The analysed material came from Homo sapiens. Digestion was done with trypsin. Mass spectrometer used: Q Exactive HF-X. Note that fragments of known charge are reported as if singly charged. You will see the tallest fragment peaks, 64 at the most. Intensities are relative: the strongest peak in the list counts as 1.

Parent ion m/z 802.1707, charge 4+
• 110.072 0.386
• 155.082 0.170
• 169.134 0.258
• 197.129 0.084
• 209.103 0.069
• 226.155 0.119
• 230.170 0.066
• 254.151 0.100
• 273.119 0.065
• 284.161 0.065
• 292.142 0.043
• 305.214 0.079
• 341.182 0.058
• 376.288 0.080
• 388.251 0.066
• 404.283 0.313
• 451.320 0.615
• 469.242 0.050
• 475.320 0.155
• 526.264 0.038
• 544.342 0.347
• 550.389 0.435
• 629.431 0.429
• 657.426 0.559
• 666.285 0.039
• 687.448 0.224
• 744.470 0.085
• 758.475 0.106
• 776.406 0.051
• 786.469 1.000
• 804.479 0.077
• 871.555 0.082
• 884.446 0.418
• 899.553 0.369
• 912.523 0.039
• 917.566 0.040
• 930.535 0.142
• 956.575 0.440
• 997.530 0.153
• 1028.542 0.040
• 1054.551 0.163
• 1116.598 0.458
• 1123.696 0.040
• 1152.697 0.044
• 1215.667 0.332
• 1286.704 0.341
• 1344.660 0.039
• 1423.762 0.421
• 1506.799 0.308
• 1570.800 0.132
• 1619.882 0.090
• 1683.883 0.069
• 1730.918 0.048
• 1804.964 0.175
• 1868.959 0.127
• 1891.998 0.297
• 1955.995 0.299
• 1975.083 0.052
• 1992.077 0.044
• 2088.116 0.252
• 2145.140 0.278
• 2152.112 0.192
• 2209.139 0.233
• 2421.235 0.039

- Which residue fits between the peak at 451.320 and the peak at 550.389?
  The interval measures 99.069 and matches valine (V), residue mass 99.068.

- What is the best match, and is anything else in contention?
  (+304.21)-VAS(+79.97)IEIGPVSGQIM(+15.99)HAVGEEGGHVK(+304.21)
Reliability: 99%

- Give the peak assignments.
  451.320  y_1
550.389  y_2
687.448  y_3
744.470  y_4
930.535  y_6
1116.598  y_8
1215.667  y_9
1286.704  y_10
1423.762  y_11
1570.800  y_12
1683.883  y_13
1868.959  y_15
1955.995  y_16
2152.112  y_18
2209.139  y_19
404.283  b_1
475.320  b_2
884.446  b_5
997.530  b_6
1054.551  b_7
912.523  y_6-H2O
1506.799  y_12-CH4SO
1619.882  y_13-CH4SO
1804.964  y_15-CH4SO
1891.998  y_16-CH4SO
2088.116  y_18-CH4SO
2145.140  y_19-CH4SO
544.342  b_3-H3PO4
657.426  b_4-H3PO4
786.469  b_5-H3PO4
899.553  b_6-H3PO4
956.575  b_7-H3PO4
1152.697  b_9-H3PO4
1992.077  b_17-H3PO4
2421.235  b_22-H3PO4
376.288  a_1
155.082  int. GP
169.134  int. PV-CO
197.129  int. PV
209.103  int. HA
254.151  int. GPV
273.119  int. SGQ
284.161  int. PVS
341.182  int. GPVS
469.242  int. PVSGQ
110.072  immonium H
305.214  cleaved tag

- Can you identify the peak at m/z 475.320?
  m/z 475.320: b_2, the first 2 residues (VA), charge 1+.

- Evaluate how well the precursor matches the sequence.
  theoretical_mz=802.1698; error=+1.2 ppm.

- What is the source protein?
  Titin (TTN, Q8WZ42), residues 32489 to 32513.

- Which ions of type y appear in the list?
  y1, y2, y3, y4, y6, y8, y9, y10, y11, y12, y13, y15, y16, y18 and y19.